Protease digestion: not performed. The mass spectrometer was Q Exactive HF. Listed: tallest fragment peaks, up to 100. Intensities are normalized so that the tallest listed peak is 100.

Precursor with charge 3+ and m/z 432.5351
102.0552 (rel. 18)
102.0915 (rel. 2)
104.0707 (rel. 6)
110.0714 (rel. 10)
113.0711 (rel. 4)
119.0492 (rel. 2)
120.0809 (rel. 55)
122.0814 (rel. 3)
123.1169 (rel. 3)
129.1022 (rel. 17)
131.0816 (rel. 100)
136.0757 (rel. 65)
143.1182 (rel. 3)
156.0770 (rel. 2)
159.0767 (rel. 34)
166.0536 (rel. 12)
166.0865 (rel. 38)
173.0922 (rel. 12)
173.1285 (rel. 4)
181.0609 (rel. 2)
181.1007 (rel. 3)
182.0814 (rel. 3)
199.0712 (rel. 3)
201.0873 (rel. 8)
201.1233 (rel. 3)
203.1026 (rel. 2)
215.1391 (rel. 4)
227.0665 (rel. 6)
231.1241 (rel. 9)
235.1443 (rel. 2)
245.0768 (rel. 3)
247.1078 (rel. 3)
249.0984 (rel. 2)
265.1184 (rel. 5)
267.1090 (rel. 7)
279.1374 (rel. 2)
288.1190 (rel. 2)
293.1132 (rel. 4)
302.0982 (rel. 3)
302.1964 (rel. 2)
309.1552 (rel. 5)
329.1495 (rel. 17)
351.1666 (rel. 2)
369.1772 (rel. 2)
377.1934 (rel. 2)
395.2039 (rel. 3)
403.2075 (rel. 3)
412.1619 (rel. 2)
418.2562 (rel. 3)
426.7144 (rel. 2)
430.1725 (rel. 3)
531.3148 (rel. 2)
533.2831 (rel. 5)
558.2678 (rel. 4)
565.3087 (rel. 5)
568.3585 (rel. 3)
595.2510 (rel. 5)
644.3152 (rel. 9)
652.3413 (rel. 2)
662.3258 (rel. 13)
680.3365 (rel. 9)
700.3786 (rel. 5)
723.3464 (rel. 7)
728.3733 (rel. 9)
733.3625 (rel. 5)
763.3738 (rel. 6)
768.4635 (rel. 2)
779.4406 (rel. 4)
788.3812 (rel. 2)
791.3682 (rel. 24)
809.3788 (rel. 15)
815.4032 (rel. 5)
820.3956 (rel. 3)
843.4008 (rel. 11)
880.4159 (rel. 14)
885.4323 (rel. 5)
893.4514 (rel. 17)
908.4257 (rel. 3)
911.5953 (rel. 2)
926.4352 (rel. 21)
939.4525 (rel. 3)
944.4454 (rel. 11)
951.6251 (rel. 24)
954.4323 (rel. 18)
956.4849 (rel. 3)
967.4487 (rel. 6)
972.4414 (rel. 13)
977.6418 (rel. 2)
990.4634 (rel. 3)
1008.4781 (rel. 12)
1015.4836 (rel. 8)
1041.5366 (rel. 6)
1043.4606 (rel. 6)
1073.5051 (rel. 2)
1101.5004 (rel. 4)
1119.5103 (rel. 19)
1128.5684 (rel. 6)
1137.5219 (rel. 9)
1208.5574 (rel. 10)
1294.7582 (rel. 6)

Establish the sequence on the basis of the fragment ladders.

At charge 3+, a precursor m/z of 432.5351 gives a neutral mass of 1294.583 Da.

Reading from the C-terminal end, the y series starts at water plus a proton (19.018):
y1 166.0865: +147.0687 = F
y2 329.1495: +163.0630 = Y
y4 595.2510: +266.1015 = tentatively E + H, order unknown
y5 723.3464: +128.0954 = K
y7 893.4514: +170.1050 = tentatively A + V, or G + L/I, order unknown
y8 1008.4781: +115.0267 = D
y9 1137.5219: +129.0438 = E
y10 1208.5574: +71.0355 = A
MH+ - last y ion: 87.03 = S

b series from the N-terminal end, starting value H+ (1.007):
b2 159.0767: +158.0694 = tentatively A + S, or G + T, order unknown
b3 288.1190: +129.0423 = E
b? 967.4487: +679.3297 = an unresolved gap
MH+ minus water minus the last b ion: 310.13 = tentatively F + Y, order unknown

Putting the steps together: SAED[gap 170.1050]K[gap 266.1015]YF. This is not a full sequence.

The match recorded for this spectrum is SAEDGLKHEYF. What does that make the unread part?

GL weighs 170.106, for the gap of 170.1050.
HE weighs 266.102, for the gap of 266.1015.
Total: 1294.583 Da calculated, 1294.583 Da from the precursor.

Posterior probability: 99%
Assignments: 102.06 -> immonium E, 110.07 -> immonium H, 120.08 -> immonium F, 131.08 -> a(2), 136.08 -> immonium Y, 159.08 -> b(2), 166.09 -> y(1), 173.09 -> internal AE-CO, 201.09 -> internal AE, 227.07 -> internal ED-H2O, 245.08 -> internal ED, 249.10 -> internal HE-H2O, 265.12 -> internal EY-CO, 267.11 -> internal HE, 288.12 -> b(3), 293.11 -> internal EY, 302.10 -> internal EDG, 329.15 -> y(2), 377.19 -> internal KHE-H2O, 395.20 -> internal KHE, 412.16 -> internal HEY-H2O, 430.17 -> internal HEY, 558.27 -> internal KHEY, 595.25 -> y(4), 723.35 -> y(5), 820.40 -> b(8)-H2O, 893.45 -> y(7), 939.45 -> a(9), 967.45 -> b(9), 990.46 -> y(8)-H2O, 1008.48 -> y(8), 1119.51 -> y(9)-H2O, 1137.52 -> y(9), 1208.56 -> y(10)